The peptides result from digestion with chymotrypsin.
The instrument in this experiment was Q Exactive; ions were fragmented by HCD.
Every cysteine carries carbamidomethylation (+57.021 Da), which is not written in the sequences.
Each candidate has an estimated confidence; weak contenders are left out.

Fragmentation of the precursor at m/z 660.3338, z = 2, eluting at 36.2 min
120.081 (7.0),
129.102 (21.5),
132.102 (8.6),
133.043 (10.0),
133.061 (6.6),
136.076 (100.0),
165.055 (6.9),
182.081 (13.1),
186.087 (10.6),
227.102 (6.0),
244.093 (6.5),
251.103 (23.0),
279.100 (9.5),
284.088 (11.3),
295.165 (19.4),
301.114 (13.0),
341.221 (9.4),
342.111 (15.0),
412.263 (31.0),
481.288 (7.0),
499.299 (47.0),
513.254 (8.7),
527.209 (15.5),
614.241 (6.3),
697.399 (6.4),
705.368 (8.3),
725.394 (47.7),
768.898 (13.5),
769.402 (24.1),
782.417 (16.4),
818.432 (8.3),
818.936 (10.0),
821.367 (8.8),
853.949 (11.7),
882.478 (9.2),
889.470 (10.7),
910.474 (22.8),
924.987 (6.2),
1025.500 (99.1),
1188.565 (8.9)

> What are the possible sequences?
#1 ARIASPEGQDYL, probability 99%

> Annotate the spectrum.
- 132.102: y1
- 295.165: y2
- 821.367: y7
- 412.263: b4
- 499.299: b5
- 725.394: b7
- 782.417: b8
- 910.474: b9
- 1025.500: b10
- 513.254: b10++
- 1188.565: b11
- 481.288: b5-H2O
- 697.399: a7
- 882.478: a9
- 186.087: int(GQ)
- 227.102: int(PE)
- 244.093: int(QD)
- 251.103: int(DY-CO)
- 279.100: int(DY)
- 301.114: int(GQD)
- 527.209: int(PEGQD)
- 136.076: Imm-Y